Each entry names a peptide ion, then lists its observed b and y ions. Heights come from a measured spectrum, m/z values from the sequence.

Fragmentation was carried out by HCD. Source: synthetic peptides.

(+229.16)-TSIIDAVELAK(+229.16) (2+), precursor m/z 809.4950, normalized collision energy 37
m/z:331.2179 | y:33.01 | ion:b1
m/z:376.2757 | y:60.99 | ion:y1
m/z:418.2499 | y:54.00 | ion:b2
m/z:447.3128 | y:47.00 | ion:y2
m/z:531.3340 | y:60.99 | ion:b3
m/z:560.3969 | y:41.99 | ion:y3
m/z:644.4180 | y:33.01 | ion:b4
m/z:689.4395 | y:37.99 | ion:y4
m/z:759.4450 | y:100.00 | ion:b5
m/z:788.5079 | y:23.00 | ion:y5
m/z:830.4821 | y:46.00 | ion:b6
m/z:859.5450 | y:54.98 | ion:y6
m/z:929.5505 | y:34.01 | ion:b7
m/z:974.5720 | y:32.01 | ion:y7
m/z:1058.5931 | y:39.99 | ion:b8
m/z:1087.6560 | y:26.00 | ion:y8
m/z:1171.6771 | y:17.00 | ion:b9
m/z:1200.7401 | y:6.00 | ion:y9
m/z:1242.7142 | y:11.00 | ion:b10
m/z:1287.7721 | y:11.00 | ion:y10

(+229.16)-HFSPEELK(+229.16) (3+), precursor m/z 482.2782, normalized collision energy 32
m/z:245.1835 | y:2.00 | ion:y2 2+
m/z:301.1684 | y:72.02 | ion:b3 2+
m/z:376.2757 | y:100.00 | ion:y1
m/z:414.2161 | y:45.00 | ion:b5 2+
m/z:422.7525 | y:27.00 | ion:y5 2+
m/z:478.7374 | y:66.02 | ion:b6 2+
m/z:489.3598 | y:83.01 | ion:y2
m/z:535.2794 | y:20.00 | ion:b7 2+
m/z:618.4024 | y:58.98 | ion:y3
m/z:827.4249 | y:7.00 | ion:b5
m/z:844.4977 | y:93.99 | ion:y5
m/z:931.5298 | y:5.00 | ion:y6
m/z:956.4675 | y:13.00 | ion:b6
m/z:1069.5516 | y:5.00 | ion:b7
m/z:1078.5981 | y:4.00 | ion:y7

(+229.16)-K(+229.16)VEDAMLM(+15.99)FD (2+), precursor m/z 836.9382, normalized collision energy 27
m/z:281.1132 | y:7.00 | ion:y2
m/z:428.1486 | y:13.00 | ion:y3
m/z:501.3052 | y:7.00 | ion:b5 2+
m/z:541.2327 | y:3.00 | ion:y4
m/z:566.8254 | y:29.00 | ion:b6 2+
m/z:587.4281 | y:3.00 | ion:b1
m/z:623.3675 | y:62.01 | ion:b7 2+
m/z:686.4965 | y:2.00 | ion:b2
m/z:696.8852 | y:100.00 | ion:b8 2+
m/z:743.3102 | y:2.00 | ion:y6
m/z:770.4194 | y:27.00 | ion:b9 2+
m/z:815.5391 | y:2.00 | ion:b3
m/z:930.5660 | y:8.00 | ion:b4
m/z:1001.6031 | y:5.00 | ion:b5
m/z:1132.6437 | y:10.00 | ion:b6
m/z:1245.7277 | y:10.00 | ion:b7
m/z:1392.7631 | y:2.00 | ion:b8

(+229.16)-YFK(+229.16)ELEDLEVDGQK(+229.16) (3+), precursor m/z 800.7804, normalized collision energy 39
m/z:376.2757 | y:37.99 | ion:y1
m/z:393.2336 | y:21.00 | ion:b1
m/z:449.2836 | y:7.00 | ion:b3 2+
m/z:504.3343 | y:7.00 | ion:y2
m/z:513.8049 | y:33.01 | ion:b4 2+
m/z:540.3019 | y:8.00 | ion:b2
m/z:561.3558 | y:74.02 | ion:y3
m/z:570.3469 | y:14.00 | ion:b5 2+
m/z:634.8682 | y:17.00 | ion:b6 2+
m/z:676.3827 | y:31.01 | ion:y4
m/z:692.3817 | y:100.00 | ion:b7 2+
m/z:748.9237 | y:14.00 | ion:b8 2+
m/z:775.4511 | y:16.00 | ion:y5
m/z:813.4450 | y:23.00 | ion:b9 2+
m/z:862.9792 | y:3.00 | ion:b10 2+
m/z:897.5599 | y:2.00 | ion:b3
m/z:904.4937 | y:8.00 | ion:y6
m/z:920.4927 | y:8.00 | ion:b11 2+
m/z:931.0196 | y:1.00 | ion:y12 2+
m/z:1004.5538 | y:2.00 | ion:y13 2+
m/z:1017.5778 | y:10.00 | ion:y7
m/z:1026.6024 | y:3.00 | ion:b4
m/z:1132.6047 | y:3.00 | ion:y8
m/z:1261.6473 | y:1.00 | ion:y9
m/z:1268.7291 | y:1.00 | ion:b6
m/z:1383.7560 | y:3.00 | ion:b7

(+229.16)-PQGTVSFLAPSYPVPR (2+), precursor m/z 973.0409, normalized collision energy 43
m/z:175.1190 | y:59.67 | ion:y1
m/z:272.1717 | y:100.00 | ion:y2
m/z:327.2230 | y:5.26 | ion:b1
m/z:371.2401 | y:3.51 | ion:y3
m/z:455.2816 | y:43.85 | ion:b2
m/z:468.2929 | y:63.13 | ion:y4
m/z:512.3030 | y:35.08 | ion:b3
m/z:613.3507 | y:52.64 | ion:b4
m/z:631.3562 | y:28.08 | ion:y5
m/z:712.4191 | y:36.84 | ion:b5
m/z:799.4511 | y:57.91 | ion:b6
m/z:815.4410 | y:33.33 | ion:y7
m/z:886.4781 | y:14.04 | ion:y8
m/z:946.5195 | y:47.36 | ion:b7
m/z:999.5622 | y:8.77 | ion:y9
m/z:1059.6036 | y:29.83 | ion:b8
m/z:1130.6407 | y:24.56 | ion:b9
m/z:1146.6306 | y:8.77 | ion:y10
m/z:1233.6626 | y:8.77 | ion:y11
m/z:1314.7255 | y:3.51 | ion:b11
m/z:1332.7311 | y:3.51 | ion:y12
m/z:1490.8002 | y:7.02 | ion:y14

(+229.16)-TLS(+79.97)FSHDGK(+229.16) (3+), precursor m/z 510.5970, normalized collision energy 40
m/z:331.2179 | y:15.00 | ion:b1
m/z:343.1952 | y:35.01 | ion:y4 2+
m/z:376.2757 | y:20.00 | ion:y1
m/z:386.7112 | y:6.00 | ion:y5 2+
m/z:433.2972 | y:95.02 | ion:y2
m/z:444.3019 | y:10.00 | ion:b2
m/z:548.3242 | y:100.00 | ion:y3
m/z:685.3831 | y:9.00 | ion:y4
m/z:772.4151 | y:3.00 | ion:y5

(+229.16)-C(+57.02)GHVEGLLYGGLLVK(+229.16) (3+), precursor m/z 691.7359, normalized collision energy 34
m/z:292.6443 | y:18.99 | ion:b3 2+
m/z:342.1785 | y:9.00 | ion:b4 2+
m/z:376.2757 | y:45.00 | ion:y1
m/z:406.6998 | y:17.00 | ion:b5 2+
m/z:435.2105 | y:100.00 | ion:b6 2+
m/z:447.2223 | y:3.00 | ion:b2
m/z:475.3441 | y:31.01 | ion:y2
m/z:491.7525 | y:45.00 | ion:b7 2+
m/z:548.2946 | y:15.00 | ion:b8 2+
m/z:584.2812 | y:18.99 | ion:b3
m/z:588.4282 | y:23.00 | ion:y3
m/z:629.8262 | y:2.00 | ion:b9 2+
m/z:658.3370 | y:3.00 | ion:b10 2+
m/z:683.3497 | y:7.00 | ion:b4
m/z:686.8477 | y:6.00 | ion:b11 2+
m/z:701.5123 | y:4.00 | ion:y4
m/z:758.5338 | y:10.00 | ion:y5
m/z:812.3922 | y:5.00 | ion:b5
m/z:815.5552 | y:23.00 | ion:y6
m/z:849.4659 | y:4.00 | ion:b14 2+
m/z:869.4137 | y:8.00 | ion:b6
m/z:978.6185 | y:15.00 | ion:y7
m/z:982.4977 | y:11.00 | ion:b7
m/z:1091.7026 | y:5.00 | ion:y8
m/z:1095.5818 | y:5.00 | ion:b8

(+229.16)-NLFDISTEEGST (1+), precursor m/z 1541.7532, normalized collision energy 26
m/z:344.2131 | y:9.00 | ion:b1
m/z:457.2972 | y:15.00 | ion:b2
m/z:604.3656 | y:24.00 | ion:b3
m/z:719.3926 | y:100.00 | ion:b4
m/z:832.4766 | y:77.98 | ion:b5
m/z:919.5087 | y:35.01 | ion:b6
m/z:1020.5563 | y:22.00 | ion:b7
m/z:1149.5989 | y:50.98 | ion:b8
m/z:1278.6415 | y:68.99 | ion:b9
m/z:1335.6630 | y:29.00 | ion:b10
m/z:1422.6949 | y:50.00 | ion:b11

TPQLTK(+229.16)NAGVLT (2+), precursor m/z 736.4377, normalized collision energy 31
m/z:199.1077 | y:26.54 | ion:b2
m/z:233.1496 | y:34.69 | ion:y2
m/z:440.2504 | y:38.77 | ion:b4
m/z:542.3217 | y:36.74 | ion:b8 2+
m/z:570.8323 | y:85.69 | ion:b9 2+
m/z:620.3666 | y:83.69 | ion:b10 2+
m/z:676.9086 | y:63.28 | ion:b11 2+
m/z:685.9139 | y:100.00 | ion:y11 2+
m/z:898.5559 | y:53.08 | ion:b6
m/z:931.5774 | y:85.69 | ion:y7
m/z:1012.5989 | y:36.74 | ion:b7
m/z:1032.6251 | y:89.79 | ion:y8
m/z:1083.6360 | y:40.82 | ion:b8
m/z:1140.6575 | y:38.77 | ion:b9
m/z:1145.7091 | y:77.54 | ion:y9
m/z:1239.7258 | y:51.03 | ion:b10
m/z:1273.7677 | y:53.08 | ion:y10

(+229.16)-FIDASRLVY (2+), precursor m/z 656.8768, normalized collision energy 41
m/z:182.0812 | y:8.00 | ion:y1
m/z:281.1496 | y:6.00 | ion:y2
m/z:377.2386 | y:40.99 | ion:b1
m/z:460.2636 | y:45.00 | ion:b6 2+
m/z:490.3227 | y:22.00 | ion:b2
m/z:516.8056 | y:6.00 | ion:b7 2+
m/z:550.3348 | y:5.00 | ion:y4
m/z:566.3398 | y:5.00 | ion:b8 2+
m/z:605.3496 | y:100.00 | ion:b3
m/z:637.3668 | y:6.00 | ion:y5
m/z:676.3867 | y:46.00 | ion:b4
m/z:708.4039 | y:81.01 | ion:y6
m/z:763.4188 | y:25.00 | ion:b5
m/z:823.4308 | y:13.00 | ion:y7
m/z:919.5199 | y:2.00 | ion:b6
m/z:936.5149 | y:17.00 | ion:y8